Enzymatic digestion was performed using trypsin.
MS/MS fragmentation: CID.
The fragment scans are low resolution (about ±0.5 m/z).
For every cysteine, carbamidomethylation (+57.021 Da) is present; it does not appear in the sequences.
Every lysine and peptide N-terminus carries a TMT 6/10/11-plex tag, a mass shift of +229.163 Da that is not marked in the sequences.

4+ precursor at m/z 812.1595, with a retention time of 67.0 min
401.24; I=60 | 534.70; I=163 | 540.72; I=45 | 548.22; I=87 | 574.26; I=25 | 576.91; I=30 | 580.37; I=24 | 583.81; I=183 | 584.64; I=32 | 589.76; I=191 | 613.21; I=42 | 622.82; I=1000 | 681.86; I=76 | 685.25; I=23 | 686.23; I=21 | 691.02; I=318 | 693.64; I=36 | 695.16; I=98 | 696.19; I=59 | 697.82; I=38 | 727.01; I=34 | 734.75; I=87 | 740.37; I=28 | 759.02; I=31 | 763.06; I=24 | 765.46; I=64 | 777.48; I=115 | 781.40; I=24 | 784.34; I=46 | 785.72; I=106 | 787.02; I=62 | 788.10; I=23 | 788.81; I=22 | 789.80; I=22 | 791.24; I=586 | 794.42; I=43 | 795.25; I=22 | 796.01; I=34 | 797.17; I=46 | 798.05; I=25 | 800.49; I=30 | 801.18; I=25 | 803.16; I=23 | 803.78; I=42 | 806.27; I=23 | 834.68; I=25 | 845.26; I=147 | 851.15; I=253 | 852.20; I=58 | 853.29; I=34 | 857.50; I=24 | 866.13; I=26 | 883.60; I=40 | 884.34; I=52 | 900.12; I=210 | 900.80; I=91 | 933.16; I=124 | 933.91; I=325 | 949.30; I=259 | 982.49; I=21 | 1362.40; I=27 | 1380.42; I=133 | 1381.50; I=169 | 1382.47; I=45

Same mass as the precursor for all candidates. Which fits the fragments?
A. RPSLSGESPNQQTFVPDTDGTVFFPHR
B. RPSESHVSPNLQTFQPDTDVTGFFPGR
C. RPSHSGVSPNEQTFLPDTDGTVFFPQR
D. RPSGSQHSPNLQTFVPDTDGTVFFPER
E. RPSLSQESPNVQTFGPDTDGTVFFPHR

RPSGSQHSPNLQTFVPDTDGTVFFPER (D). Compare the matched b and y ions: 5 for A, 3 for B, 14 for C, 24 for D and 6 for E.

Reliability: secure, 99%
Ions assigned: y3 at 401.24 | y9^2 or b13-H2O^3 at 534.70 | y4 at 548.22 | b14^3 at 589.76 | b15^3 at 622.82 | y12^2 at 691.02 | y5 at 695.16 | y13^2 at 740.37 | y6 at 794.42 | y6 M+1 at 795.25 | b22^3 at 851.15 | b23^3 at 900.12 | b15^2 at 933.91 | b24^3 at 949.30 | y12 at 1380.42